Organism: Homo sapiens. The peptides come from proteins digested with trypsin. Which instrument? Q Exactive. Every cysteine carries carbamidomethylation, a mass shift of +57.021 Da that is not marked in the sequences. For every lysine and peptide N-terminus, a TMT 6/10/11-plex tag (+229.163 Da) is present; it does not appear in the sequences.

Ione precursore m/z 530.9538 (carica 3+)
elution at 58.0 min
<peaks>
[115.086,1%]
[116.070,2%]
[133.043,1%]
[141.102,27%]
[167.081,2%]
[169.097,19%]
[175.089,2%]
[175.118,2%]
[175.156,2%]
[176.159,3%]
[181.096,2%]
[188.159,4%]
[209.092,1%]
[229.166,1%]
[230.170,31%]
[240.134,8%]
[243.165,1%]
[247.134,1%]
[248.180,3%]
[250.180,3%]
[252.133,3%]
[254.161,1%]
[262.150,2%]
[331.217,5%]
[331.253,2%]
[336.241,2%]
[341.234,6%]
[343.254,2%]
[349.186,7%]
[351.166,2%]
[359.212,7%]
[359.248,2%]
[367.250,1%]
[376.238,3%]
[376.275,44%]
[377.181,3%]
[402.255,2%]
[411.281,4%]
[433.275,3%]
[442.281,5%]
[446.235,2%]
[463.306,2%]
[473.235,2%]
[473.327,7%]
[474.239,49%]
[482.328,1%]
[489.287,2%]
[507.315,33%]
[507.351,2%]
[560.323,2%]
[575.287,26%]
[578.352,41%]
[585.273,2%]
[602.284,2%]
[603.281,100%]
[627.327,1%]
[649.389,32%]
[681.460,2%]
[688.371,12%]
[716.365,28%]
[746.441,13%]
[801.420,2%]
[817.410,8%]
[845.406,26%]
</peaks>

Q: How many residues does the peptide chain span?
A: A total of 10 residues.

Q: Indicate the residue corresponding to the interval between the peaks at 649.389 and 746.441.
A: The residue matching the gap of 97.052 is proline (P), residue mass 97.053.

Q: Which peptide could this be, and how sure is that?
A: EDEIEPAAMK
Confidence in the match: 0.99

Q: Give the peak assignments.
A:
m/z 141.102: int PA-CO
m/z 169.097: int PA
m/z 230.170: cleaved tag
m/z 240.134: int PAA
m/z 254.161: y2++
m/z 331.217: a1
m/z 359.212: b1
m/z 359.248: y1-NH3
m/z 376.275: y1
m/z 474.239: b2
m/z 507.315: y2
m/z 575.287: a3
m/z 578.352: y3
m/z 585.273: b3-H2O
m/z 603.281: b3
m/z 649.389: y4
m/z 688.371: a4
m/z 716.365: b4
m/z 746.441: y5
m/z 817.410: a5
m/z 845.406: b5

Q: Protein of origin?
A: Nucleolin (NCL, P19338), residues 167 to 176.

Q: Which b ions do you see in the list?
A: b1, b2, b3, b4 and b5.

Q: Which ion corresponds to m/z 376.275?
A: The ion y1 gives the peak at m/z 376.275; it corresponds to the last residue (K), charge 1+.

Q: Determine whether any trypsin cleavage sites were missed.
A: It has none.